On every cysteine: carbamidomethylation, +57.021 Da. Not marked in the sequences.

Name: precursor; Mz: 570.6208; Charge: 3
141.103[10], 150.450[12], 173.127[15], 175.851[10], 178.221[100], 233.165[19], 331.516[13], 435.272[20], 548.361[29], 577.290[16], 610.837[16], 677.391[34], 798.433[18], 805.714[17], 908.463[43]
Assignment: LGQCTK[+114.0429]ACELFLR 0.90
Calculated mass: 1708.8389 Da
Precursor mass error: +1.0 ppm
Explained intensity: 34%
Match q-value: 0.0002
Protein match: Exocyst complex component 8 (EXOC8, Q8IYI6)
Protein positions: 421-433
Organism: Homo sapiens
Order not fixed by the main ion series: L1-K6, A7-C8, F11-R13
Fragment annotation:
mz,ion
435.272,y3
548.361,y4
677.391,y5
908.463,y7

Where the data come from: The sample was obtained from Homo sapiens. Experimental condition: strain: HEK293T; material: cells; genotype: mysterin RZ finger mutant (H4509A) overexpression; extract: K-ε-GG ubiquitin remnant peptide enrichment. The protease here was trypsin. Fragmentation: HCD; instrument: Orbitrap Fusion Lumos.